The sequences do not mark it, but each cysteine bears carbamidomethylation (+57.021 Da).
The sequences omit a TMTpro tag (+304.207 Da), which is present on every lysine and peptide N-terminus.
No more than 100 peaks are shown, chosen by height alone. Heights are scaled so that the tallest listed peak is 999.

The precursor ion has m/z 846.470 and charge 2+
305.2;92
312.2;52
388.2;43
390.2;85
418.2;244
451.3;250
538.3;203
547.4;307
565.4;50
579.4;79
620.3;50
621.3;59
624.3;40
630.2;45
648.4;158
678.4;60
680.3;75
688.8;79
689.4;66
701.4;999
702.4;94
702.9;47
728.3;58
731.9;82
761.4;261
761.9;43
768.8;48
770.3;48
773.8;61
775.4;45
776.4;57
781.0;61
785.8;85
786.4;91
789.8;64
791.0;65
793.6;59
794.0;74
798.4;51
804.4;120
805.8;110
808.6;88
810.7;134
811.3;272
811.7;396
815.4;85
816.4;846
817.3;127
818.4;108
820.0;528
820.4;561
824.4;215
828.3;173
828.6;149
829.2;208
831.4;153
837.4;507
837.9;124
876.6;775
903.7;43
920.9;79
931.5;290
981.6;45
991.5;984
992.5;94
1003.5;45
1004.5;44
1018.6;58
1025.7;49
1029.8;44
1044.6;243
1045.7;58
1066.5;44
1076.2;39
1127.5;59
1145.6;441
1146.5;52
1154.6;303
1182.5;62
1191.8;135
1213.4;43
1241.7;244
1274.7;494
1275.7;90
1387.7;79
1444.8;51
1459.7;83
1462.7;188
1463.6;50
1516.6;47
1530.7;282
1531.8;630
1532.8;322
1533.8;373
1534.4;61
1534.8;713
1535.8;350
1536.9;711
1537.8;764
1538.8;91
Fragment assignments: 451.3 -> y(1); 538.3 -> y(2); 701.4 -> y(3); 816.4 -> y(4); 931.5 -> y(5); 1044.6 -> y(6); 1145.6 -> y(7); 1274.7 -> y(8); 418.2 -> b(1); 547.4 -> b(2); 648.4 -> b(3); 761.4 -> b(4); 876.6 -> b(5); 991.5 -> b(6); 1154.6 -> b(7); 1241.7 -> b(8); 798.4 -> y(4)-H2O; 1127.5 -> y(7)-H2O; 390.2 -> a(1); 620.3 -> a(3); 837.4 -> parent-H2O++; 702.4 -> y(3) M+1; 817.3 -> y(4) M+1; 992.5 -> b(6) M+1; 1045.7 -> y(6) M+1; 1146.5 -> y(7) M+1; 1275.7 -> y(8) M+1
Candidates, best first: {"LETLDDYSK": "very high, 99%"}
Modifications: only the fixed ones
Matched intensity: 44%
Order taken from the database: none

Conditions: Derived from Streptomyces formicae. Recorded for this sample: material: whole-cell biomass; medium: SFM agar; time: 5 days growth. The protease used was trypsin. For these measurements the instrument was Orbitrap Eclipse and fragmentation was done by CID. MS2 resolution: low (0.5 m/z tolerance).